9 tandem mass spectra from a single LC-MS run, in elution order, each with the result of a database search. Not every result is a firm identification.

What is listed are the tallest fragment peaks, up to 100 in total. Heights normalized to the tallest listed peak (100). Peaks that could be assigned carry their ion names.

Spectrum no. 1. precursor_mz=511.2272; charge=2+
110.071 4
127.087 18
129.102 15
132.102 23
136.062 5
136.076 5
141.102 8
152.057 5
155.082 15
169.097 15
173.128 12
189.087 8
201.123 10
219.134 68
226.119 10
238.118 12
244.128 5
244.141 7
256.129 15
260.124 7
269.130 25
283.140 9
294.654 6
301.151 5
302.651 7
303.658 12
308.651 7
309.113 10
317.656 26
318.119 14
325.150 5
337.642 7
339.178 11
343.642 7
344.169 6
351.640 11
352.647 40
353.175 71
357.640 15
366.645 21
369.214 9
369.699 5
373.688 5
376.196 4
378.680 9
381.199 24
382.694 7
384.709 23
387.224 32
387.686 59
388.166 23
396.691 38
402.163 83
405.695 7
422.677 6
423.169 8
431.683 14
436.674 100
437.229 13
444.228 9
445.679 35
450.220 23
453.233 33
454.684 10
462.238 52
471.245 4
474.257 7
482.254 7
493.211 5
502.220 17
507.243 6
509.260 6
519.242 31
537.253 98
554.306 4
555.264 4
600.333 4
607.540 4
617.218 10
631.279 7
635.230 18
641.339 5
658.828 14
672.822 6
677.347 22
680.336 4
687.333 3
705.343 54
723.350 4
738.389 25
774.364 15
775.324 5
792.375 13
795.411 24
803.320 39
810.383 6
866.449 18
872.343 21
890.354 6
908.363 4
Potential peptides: no reliable match

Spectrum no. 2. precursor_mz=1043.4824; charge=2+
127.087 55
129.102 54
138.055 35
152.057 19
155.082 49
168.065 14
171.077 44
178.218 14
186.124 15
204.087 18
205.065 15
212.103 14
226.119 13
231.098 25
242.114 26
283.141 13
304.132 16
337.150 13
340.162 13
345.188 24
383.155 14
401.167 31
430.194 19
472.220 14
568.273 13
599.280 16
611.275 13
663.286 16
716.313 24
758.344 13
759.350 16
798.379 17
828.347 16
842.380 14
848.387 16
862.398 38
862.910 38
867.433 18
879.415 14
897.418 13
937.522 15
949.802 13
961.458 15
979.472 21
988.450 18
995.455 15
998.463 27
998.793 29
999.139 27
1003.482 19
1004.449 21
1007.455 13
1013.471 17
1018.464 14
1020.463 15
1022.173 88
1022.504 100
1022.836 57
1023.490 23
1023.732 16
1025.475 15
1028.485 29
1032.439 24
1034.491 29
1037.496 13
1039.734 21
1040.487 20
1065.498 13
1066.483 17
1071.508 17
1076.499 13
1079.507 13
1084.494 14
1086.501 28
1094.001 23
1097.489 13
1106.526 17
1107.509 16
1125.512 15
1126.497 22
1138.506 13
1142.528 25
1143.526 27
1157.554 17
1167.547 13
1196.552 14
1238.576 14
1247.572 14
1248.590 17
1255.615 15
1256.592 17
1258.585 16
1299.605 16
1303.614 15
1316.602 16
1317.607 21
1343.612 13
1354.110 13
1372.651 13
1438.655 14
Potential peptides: unassigned

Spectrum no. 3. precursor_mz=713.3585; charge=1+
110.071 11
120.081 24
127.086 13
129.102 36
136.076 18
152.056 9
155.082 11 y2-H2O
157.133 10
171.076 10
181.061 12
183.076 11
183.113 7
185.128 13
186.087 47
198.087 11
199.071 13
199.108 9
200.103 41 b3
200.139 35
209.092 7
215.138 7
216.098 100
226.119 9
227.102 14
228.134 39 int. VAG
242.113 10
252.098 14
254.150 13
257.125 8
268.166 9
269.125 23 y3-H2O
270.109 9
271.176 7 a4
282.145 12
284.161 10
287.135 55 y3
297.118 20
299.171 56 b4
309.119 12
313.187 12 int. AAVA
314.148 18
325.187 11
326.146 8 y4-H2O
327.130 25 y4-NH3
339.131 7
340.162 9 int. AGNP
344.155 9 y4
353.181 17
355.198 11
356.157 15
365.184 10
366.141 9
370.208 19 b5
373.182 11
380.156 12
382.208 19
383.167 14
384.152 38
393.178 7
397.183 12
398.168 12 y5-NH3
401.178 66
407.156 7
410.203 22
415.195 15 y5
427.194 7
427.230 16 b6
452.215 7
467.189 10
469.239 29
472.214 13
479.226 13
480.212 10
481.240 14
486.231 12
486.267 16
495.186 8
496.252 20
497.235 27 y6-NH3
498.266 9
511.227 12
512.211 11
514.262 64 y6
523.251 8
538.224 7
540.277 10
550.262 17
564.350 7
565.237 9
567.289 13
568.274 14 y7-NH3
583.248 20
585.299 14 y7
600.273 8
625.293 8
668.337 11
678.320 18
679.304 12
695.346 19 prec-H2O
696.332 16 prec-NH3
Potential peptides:
1. GAAVAGNPG - 90%
Mass error: +1.2 ppm | Order not fixed by the main ion series: G1-A2, N7-G9

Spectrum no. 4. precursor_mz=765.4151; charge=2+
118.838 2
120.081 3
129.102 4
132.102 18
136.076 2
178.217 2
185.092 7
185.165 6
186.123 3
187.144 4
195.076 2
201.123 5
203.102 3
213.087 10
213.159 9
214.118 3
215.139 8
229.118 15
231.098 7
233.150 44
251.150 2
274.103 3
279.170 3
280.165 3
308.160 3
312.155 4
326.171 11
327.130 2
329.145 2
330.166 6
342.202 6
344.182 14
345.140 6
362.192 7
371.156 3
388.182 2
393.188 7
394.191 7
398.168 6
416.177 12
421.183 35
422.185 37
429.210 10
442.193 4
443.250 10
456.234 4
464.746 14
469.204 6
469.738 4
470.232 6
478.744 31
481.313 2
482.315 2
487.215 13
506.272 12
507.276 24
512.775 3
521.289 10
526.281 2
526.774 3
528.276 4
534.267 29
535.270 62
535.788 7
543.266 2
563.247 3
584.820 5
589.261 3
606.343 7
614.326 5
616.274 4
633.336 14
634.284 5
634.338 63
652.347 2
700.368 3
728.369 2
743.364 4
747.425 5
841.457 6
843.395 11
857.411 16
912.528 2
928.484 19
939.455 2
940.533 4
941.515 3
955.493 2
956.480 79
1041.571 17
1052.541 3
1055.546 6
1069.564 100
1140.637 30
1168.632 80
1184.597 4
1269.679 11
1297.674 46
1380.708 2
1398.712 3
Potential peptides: no confident match

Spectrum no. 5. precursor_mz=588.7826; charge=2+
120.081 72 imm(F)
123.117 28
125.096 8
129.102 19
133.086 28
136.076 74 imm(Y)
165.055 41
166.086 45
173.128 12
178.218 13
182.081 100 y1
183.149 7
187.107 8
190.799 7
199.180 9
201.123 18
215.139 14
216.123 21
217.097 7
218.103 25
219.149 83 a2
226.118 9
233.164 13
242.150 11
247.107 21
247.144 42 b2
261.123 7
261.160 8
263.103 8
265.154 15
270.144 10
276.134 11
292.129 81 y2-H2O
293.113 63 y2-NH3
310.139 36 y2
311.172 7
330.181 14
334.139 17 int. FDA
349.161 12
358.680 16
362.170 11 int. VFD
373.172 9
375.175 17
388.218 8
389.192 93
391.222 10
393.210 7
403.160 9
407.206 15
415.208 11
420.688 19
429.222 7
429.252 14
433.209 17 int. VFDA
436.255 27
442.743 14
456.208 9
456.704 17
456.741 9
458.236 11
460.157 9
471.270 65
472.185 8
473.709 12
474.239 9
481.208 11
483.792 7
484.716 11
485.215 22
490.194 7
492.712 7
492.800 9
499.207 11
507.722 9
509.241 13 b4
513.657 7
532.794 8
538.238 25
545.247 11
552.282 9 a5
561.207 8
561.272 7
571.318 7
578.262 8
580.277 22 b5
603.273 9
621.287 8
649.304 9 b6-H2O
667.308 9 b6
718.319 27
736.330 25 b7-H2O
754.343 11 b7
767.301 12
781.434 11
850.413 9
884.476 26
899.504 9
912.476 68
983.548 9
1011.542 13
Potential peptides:
1. FVFDASSIQY - 98%
Mass error: +0.6 ppm | Order not fixed by the main ion series: F1-V2, F3-D4

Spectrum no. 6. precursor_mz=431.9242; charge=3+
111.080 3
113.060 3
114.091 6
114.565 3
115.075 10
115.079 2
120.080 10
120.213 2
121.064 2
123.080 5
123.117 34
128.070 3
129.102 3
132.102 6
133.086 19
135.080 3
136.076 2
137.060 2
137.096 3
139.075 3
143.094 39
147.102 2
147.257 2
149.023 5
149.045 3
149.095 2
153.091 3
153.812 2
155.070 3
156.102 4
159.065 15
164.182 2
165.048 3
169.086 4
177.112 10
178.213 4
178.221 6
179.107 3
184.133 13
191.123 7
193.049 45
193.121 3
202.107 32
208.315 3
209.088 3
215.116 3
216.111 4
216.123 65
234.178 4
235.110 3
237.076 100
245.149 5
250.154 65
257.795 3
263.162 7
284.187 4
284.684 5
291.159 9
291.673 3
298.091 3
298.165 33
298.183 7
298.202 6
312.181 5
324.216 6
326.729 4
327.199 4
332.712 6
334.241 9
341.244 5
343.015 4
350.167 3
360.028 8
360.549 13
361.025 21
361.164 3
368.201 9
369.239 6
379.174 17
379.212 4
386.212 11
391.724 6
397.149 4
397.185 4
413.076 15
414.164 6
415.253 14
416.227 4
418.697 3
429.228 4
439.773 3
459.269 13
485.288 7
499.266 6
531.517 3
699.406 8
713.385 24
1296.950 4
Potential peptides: unknown

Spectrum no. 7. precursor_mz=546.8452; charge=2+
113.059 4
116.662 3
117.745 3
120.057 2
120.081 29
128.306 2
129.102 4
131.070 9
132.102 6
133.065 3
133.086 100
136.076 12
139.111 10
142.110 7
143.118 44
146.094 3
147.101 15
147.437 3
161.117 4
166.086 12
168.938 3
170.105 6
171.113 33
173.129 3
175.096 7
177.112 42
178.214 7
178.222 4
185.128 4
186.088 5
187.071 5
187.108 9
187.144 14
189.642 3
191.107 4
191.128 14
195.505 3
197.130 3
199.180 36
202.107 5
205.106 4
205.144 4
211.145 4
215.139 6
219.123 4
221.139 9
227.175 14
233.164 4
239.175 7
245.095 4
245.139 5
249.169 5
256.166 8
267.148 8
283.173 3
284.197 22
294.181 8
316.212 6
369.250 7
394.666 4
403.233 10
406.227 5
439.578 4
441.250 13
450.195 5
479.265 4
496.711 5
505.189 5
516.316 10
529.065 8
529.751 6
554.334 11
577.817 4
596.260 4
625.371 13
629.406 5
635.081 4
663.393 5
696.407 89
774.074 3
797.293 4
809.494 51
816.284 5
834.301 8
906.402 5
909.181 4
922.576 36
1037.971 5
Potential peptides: no reliable match

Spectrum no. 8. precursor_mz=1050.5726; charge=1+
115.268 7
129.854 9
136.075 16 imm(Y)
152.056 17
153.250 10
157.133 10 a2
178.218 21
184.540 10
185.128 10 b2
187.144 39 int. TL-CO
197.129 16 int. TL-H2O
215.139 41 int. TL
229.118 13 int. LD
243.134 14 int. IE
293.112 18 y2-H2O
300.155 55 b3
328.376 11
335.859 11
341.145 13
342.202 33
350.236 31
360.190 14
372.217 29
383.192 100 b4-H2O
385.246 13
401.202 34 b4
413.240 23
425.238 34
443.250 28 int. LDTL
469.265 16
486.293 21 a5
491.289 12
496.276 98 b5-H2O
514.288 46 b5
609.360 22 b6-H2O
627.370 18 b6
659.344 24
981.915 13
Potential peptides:
1. ALDTLIIEY - 90%
Mass error: +0.8 ppm | Order not fixed by the main ion series: A1-L2, I7-Y9

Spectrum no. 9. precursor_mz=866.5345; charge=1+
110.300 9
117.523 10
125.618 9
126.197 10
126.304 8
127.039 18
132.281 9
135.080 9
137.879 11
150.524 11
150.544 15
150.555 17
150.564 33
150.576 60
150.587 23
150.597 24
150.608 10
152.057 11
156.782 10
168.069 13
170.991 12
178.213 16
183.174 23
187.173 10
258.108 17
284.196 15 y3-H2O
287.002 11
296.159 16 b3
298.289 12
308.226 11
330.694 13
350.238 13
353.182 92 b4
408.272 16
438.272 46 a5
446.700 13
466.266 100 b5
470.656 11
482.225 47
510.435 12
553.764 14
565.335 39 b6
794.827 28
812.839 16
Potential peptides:
1. [Gln->pyro-Glu]-QALGLVAVL - 85%
Mass error: -0.1 ppm | Order not fixed by the main ion series: Q1-L3, A7-L9

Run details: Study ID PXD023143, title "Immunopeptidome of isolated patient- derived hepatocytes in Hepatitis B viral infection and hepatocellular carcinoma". The sample originates from Homo sapiens. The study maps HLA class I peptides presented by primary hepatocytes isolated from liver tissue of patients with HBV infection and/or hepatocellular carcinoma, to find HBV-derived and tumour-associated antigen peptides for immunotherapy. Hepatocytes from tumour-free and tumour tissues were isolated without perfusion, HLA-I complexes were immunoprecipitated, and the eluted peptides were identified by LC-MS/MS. Recorded for this sample: extract: HLA-I bound peptides (immunoprecipitation). Was there a digestion step? No, the peptides were measured without protease treatment. These are HCD spectra acquired on Orbitrap Fusion Lumos.